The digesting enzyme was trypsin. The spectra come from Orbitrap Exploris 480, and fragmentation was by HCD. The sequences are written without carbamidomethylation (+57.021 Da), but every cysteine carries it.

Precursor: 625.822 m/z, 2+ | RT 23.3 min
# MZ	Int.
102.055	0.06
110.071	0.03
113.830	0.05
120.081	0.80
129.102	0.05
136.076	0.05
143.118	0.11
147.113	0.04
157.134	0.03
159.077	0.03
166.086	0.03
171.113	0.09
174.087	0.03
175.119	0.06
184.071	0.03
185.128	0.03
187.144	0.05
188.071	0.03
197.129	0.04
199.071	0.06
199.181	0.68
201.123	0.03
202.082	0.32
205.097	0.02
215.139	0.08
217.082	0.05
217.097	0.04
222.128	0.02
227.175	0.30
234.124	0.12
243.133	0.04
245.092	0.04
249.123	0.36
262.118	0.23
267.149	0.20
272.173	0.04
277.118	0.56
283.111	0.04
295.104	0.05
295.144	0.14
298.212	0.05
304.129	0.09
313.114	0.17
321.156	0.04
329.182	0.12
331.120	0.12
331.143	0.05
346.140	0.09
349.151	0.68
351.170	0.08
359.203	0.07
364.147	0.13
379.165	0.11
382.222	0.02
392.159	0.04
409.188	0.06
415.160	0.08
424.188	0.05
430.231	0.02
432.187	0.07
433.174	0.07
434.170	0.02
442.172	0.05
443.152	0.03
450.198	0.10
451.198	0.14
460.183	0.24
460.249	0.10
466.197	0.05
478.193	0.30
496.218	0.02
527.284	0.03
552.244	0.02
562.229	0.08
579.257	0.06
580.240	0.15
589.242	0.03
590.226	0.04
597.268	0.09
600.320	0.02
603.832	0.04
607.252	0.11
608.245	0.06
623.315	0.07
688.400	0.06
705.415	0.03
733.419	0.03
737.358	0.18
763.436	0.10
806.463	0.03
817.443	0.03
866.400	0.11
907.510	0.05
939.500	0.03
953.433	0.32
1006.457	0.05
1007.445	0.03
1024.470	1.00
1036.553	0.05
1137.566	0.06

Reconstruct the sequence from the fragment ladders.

The precursor at m/z 625.822 with charge 2+ has a neutral mass of 1249.629 Da.

The y ions, taken from the C-terminus, build up from water plus a proton (19.018):
y1 175.119: +156.101 = R
y2 272.173: +97.054 = P
y3 359.203: +87.030 = S
y4 460.249: +101.046 = T
y5 623.315: +163.066 = Y
y6 737.358: +114.043 = N
y7 866.400: +129.042 = E
y8 953.433: +87.033 = S
y9 1024.470: +71.037 = A
Gap between the last y ion and the whole peptide (MH+): 226.17 = maybe L/I + L/I

b ions: N-terminus first, starting mass one proton (1.007):
b2 227.175: +226.168 = maybe L/I + L/I
b3 298.212: +71.037 = A

Partial sequence: {226.168}ASENYTSPR.

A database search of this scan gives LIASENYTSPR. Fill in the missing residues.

LI accounts for the 226.168 gap (calc. 226.168).
Total: 1249.630 Da calculated, 1249.629 Da from the precursor.

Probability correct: 99%
Marked peaks:
m/z 1024.470: y9
m/z 199.181: a2
m/z 953.433: y8
m/z 227.175: b2
m/z 737.358: y6
m/z 866.400: y7
m/z 460.249: y4
m/z 623.315: y5
m/z 359.203: y3
m/z 102.055: immonium E
m/z 175.119: y1
m/z 298.212: b3
m/z 136.076: immonium Y
m/z 1006.457: y9-H2O
m/z 272.173: y2
m/z 1007.445: y9-NH3